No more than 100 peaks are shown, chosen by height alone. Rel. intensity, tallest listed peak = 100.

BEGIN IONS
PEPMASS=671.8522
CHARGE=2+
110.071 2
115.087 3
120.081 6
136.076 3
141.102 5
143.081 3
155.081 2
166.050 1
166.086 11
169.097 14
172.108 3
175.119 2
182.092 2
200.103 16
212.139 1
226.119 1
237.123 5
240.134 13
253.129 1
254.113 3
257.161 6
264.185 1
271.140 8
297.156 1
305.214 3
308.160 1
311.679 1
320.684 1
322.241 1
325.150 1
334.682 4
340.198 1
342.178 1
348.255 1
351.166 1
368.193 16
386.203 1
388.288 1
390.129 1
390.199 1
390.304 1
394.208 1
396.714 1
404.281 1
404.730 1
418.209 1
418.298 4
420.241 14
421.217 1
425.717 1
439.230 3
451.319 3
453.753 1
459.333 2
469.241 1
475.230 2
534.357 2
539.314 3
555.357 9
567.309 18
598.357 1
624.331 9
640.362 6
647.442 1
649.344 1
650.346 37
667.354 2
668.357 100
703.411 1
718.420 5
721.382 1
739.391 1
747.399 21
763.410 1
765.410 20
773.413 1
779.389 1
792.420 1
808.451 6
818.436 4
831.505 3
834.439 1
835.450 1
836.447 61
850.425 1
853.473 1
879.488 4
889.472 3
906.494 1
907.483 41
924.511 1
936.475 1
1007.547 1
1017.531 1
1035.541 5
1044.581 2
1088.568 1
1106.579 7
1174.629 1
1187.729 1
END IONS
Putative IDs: {"(tmtpro)-DFTPAAQAAF": "99%"}
Formula: C56[13C]7H92N12[15N]2O18
Bond coverage: 9 of 9
Neutral mass: 1341.690 Da
Order taken from the database: none
Peak assignments: 115.09 (internal AA-CO) | 120.08 (imm(F)) | 141.10 (internal PA-CO) | 143.08 (internal AA) | 166.09 (y_1) | 169.10 (internal PA) | 172.11 (internal AQ-CO) | 200.10 (internal AQ) | 237.12 (y_2) | 240.13 (internal PAA) | 271.14 (internal AAQ) | 305.21 (cleaved tag) | 308.16 (y_3) | 342.18 (internal AAQA) | 368.19 (internal PAAQ) | 418.21 (y_4-H2O) | 420.24 (b_1) | 439.23 (internal PAAQA) | 539.31 (a_2) | 567.31 (b_2) | 640.36 (a_3) | 650.35 (b_3-H2O) | 668.36 (b_3) | 747.40 (b_4-H2O) | 765.41 (b_4) | 808.45 (a_5) | 818.44 (b_5-H2O) | 836.45 (b_5) | 879.49 (a_6) | 889.47 (b_6-H2O) | 907.48 (b_6) | 1007.55 (a_7) | 1017.53 (b_7-H2O) | 1035.54 (b_7) | 1088.57 (b_8-H2O) | 1106.58 (b_8)

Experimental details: Sample from Mus musculus. Sample details: strain: C57BL/6J; genotype: wild type; mixed in run: ages 6, 15, 24 and 30 months. Digestion enzyme: trypsin. Note that the instrument was Orbitrap Fusion Lumos.